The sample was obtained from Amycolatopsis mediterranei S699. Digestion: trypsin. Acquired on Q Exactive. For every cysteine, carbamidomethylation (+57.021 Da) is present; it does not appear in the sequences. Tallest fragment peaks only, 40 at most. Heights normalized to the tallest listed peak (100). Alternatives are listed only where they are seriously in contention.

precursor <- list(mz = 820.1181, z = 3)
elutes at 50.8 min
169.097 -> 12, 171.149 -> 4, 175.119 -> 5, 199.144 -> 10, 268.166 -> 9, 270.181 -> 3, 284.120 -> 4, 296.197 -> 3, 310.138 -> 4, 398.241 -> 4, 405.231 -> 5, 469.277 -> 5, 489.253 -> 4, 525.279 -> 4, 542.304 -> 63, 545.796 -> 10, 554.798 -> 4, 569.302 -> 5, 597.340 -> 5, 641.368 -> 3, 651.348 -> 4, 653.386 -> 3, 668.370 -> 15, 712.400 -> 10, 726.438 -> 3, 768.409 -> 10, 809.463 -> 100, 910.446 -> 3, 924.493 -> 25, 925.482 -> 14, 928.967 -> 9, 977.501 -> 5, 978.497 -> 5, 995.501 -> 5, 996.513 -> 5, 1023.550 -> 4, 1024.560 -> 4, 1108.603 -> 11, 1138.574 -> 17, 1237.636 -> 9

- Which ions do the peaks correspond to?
  175.119 is y1; 542.304 is y5; 641.368 is y6; 712.400 is y7; 809.463 is y8; 405.231 is y8²⁺; 924.493 is y9; 1023.550 is y10; 1138.574 is y11; 1237.636 is y12; 199.144 is b2; 270.181 is b3; 398.241 is b4; 469.277 is b5; 597.340 is b7; 668.370 is b8; 995.501 is b11; 1108.603 is b12; 525.279 is y5-NH3; 651.348 is b8-NH3; 977.501 is b11-H2O; 978.497 is b11-NH3; 171.149 is a2; 169.097 is internal AP; 268.166 is internal PAV; 653.386 is internal PETLLV; 996.513 is b11 13C; 1024.560 is y10 13C

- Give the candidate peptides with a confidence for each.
  VVAQAGAAPETLLVDVDPAVPAQAR
Assignment confidence: 0.99

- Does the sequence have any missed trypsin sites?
  None.

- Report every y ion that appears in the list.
  y1, y5, y6, y7, y8, y9, y10, y11 and y12.